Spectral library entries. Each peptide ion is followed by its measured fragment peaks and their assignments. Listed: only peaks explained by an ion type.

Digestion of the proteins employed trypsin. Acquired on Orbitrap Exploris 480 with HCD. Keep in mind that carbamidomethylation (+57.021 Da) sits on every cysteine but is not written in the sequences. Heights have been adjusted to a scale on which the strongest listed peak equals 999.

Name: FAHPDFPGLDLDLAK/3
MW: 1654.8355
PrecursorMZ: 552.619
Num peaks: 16
110.071 289 imm H
120.081 576 imm F
129.102 258 y1-H2O+
147.113 295 y1+
201.124 267 y2-NH3+
218.150 304 y2+
331.234 227 y3+
356.171 668 b3+
471.267 310 y9++
559.345 328 y5+
568.251 399 b5+
674.374 599 y6+
687.323 306 a6+
715.316 999 b6+
844.484 486 y8+
869.400 324 b8+
Posterior probability: 99%